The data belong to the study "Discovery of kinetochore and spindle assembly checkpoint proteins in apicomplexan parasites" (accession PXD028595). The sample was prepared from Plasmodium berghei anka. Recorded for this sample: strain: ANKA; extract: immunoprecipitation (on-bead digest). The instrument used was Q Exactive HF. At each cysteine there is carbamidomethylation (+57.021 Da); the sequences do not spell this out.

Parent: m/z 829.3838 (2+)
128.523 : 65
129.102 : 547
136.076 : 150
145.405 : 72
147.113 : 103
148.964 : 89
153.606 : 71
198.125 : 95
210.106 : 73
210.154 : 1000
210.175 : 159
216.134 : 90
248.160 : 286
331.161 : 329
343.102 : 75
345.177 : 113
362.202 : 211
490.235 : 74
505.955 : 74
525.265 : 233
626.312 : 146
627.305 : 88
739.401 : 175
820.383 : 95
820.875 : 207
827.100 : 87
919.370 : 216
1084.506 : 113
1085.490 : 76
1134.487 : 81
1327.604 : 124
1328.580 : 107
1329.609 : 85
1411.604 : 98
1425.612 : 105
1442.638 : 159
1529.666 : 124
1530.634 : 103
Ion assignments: y1 +K 147.113, y2 +T 248.160, y3 +N 362.202, y4 +Y 525.265, y5 +T 626.312, y6 +L 739.401, y9 +ETD 1084.506, y11 +NE 1327.604, y12 +N[Deamidated] 1442.638, y13 +S 1529.666, b2 +KS 216.134, b3 +N[Deamidated] 331.161, b8 919.370, y1-H2O 129.102, y3-NH3 345.177, y12-NH3 1425.612, b2-H2O 198.125, prec-H2O²⁺ 820.383, prec-NH3²⁺ 820.875, imm(Y) 136.076, y5 isotope 627.305
Best match: KSN[Deamidated]NEETDLTYNTK [0.85]; alternatively KSNN[Deamidated]EETDLTYNTK [0.10]
The doubt is over which residue is modified.
Elemental formula: C68H108N18O30; Monoisotopic mass: 1656.7479 Da; Precursor mass error: +3.1 ppm; Precursor neutral mass: 1656.753 Da